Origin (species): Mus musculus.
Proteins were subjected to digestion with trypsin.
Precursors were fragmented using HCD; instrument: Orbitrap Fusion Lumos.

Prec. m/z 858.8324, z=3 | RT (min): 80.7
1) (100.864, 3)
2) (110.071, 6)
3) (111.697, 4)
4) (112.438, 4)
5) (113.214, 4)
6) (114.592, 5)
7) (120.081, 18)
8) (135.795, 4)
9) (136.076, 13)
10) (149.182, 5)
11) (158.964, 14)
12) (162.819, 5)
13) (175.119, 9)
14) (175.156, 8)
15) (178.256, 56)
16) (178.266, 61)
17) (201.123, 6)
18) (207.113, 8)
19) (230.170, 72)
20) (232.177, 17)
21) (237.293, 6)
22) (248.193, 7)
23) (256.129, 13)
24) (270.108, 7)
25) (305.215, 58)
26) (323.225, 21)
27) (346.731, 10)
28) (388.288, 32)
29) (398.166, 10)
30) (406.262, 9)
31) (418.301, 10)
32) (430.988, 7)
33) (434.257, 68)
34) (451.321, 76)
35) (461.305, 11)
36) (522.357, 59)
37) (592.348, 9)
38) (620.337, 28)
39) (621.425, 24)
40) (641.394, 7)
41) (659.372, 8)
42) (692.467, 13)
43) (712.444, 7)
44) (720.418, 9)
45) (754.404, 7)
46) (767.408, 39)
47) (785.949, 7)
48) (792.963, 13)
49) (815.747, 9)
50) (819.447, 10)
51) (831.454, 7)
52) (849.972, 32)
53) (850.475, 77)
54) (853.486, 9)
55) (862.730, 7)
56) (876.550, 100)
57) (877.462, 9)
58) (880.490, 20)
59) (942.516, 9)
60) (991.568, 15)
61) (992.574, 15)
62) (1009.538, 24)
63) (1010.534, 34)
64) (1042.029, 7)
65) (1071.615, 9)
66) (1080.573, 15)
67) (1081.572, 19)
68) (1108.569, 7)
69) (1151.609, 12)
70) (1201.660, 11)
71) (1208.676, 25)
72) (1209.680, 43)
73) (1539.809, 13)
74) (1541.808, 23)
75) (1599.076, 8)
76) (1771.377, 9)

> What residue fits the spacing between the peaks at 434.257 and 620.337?
Difference 186.080, in line with tryptophan (W) (residue mass 186.079).

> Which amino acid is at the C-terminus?
The residue is lysine (K).

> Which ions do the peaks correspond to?
y1 +K(+304.21) 451.321
y2 +A 522.357
y3 +V 621.425
y4 +A 692.467
y4^2+ 346.731
y6 +PS 876.550
y7 +D 991.568
y8^2+ +K(+304.21) 712.444
b1 +(+304.21)-E 434.257
b2 +W 620.337
b3 +F 767.408
b4 +L 880.490
b5 +E 1009.538
b6 +A 1080.573
b7 +A 1151.609
b9^2+ +K(+304.21)D 849.972
a1 406.262
a2 592.348
internal-PSA 256.129
F immonium 120.081
intact tag 305.215
y7 isotope 992.574
b6 isotope 1081.572

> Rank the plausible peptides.
(+304.21)-EWFLEAAK(+304.21)DPSAVAK(+304.21)
Certainty: 99%

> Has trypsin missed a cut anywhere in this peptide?
1, located after K8.